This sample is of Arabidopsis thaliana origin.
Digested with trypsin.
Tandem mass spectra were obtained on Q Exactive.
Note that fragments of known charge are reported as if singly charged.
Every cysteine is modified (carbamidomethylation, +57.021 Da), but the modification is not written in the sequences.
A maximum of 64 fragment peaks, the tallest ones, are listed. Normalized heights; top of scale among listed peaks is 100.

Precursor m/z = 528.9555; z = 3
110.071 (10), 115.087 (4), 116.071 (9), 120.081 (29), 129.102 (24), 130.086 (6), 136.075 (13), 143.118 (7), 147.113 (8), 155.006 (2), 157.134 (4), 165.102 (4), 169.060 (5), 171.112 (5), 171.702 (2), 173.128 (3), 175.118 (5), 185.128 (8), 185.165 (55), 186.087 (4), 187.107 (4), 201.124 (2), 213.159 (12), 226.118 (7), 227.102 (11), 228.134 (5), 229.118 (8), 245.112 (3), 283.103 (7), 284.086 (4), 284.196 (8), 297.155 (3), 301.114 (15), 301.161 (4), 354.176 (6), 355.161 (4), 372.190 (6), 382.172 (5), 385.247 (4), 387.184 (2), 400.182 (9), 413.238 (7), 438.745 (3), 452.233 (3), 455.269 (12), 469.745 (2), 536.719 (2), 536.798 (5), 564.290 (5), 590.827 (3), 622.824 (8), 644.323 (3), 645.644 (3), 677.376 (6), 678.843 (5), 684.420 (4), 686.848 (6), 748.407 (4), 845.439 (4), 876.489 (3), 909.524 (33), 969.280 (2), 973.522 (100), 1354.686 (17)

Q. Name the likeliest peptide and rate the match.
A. IVQGDVPQALM[Oxidation]NRK (confidence 99%)

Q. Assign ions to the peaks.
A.
m/z 973.522: y8
m/z 185.165: a2
m/z 909.524: y8-CH4SO
m/z 129.102: y1-H2O
m/z 1354.686: y12-H2O
m/z 301.114: internal QGD
m/z 213.159: b2
m/z 400.182: internal VQGD
m/z 147.113: y1
m/z 622.824: y11 2+
m/z 185.128: internal AL
m/z 226.118: internal PQ
m/z 130.086: y1-NH3
m/z 686.848: y12 2+
m/z 677.376: y5
m/z 228.134: internal VQ
m/z 564.290: y4
m/z 536.798: y9 2+
m/z 748.407: y6
m/z 157.134: internal AL-CO
m/z 186.087: internal QG
m/z 438.745: y7 2+
m/z 590.827: y11-CH4SO 2+
m/z 297.155: internal PQA

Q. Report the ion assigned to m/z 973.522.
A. Ion: y8. m/z: 973.522. Corresponds to the last 8 residues (PQALMNRK), charge 1+.